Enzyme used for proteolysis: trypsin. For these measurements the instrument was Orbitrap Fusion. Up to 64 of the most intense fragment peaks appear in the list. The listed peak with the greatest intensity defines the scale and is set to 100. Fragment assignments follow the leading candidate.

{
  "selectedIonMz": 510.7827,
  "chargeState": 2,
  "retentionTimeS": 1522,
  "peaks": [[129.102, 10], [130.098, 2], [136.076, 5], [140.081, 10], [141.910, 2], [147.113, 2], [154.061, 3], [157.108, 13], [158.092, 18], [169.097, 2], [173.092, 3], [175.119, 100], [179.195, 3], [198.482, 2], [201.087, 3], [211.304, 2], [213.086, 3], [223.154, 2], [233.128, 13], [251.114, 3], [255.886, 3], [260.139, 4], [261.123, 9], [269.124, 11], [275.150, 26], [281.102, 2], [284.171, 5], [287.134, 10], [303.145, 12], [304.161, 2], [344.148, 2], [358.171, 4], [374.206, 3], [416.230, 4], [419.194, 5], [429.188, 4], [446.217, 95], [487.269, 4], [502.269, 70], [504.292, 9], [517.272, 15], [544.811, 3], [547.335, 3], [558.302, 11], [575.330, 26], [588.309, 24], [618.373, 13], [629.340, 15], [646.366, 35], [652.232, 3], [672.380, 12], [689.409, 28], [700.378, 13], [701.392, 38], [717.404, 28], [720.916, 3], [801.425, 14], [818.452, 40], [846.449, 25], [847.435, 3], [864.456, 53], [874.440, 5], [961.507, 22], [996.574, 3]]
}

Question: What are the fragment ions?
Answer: 175.119 [y1]; 304.161 [y2]; 517.272 [y5]; 588.309 [y6]; 701.392 [y7]; 864.456 [y8]; 504.292 [b4]; 575.330 [b5]; 646.366 [b6]; 717.404 [b7]; 846.449 [b8]; 157.108 [y1-H2O]; 158.092 [y1-NH3]; 287.134 [y2-NH3]; 358.171 [y3-NH3]; 847.435 [y8-NH3]; 303.145 [b2-NH3]; 416.230 [b3-NH3]; 487.269 [b4-NH3]; 558.302 [b5-NH3]; 629.340 [b6-NH3]; 700.378 [b7-NH3]; 547.335 [a5]; 618.373 [a6]; 689.409 [a7]; 818.452 [a8]; 502.269 [prec-NH3++]; 173.092 [internal AE-CO]; 201.087 [internal AE]; 136.076 [imm. Y]

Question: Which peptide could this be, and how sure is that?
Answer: RYLAAAAER, 0.99

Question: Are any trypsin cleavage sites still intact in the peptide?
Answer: 1, after R1.

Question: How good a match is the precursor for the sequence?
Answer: The error is -0.4 ppm, given a calculated m/z of 510.7829.

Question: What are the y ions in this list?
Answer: y1, y2, y5, y6, y7 and y8.

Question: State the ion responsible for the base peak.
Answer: The ion at m/z 175.119 is y1, corresponding to the last residue (R), charge 1+.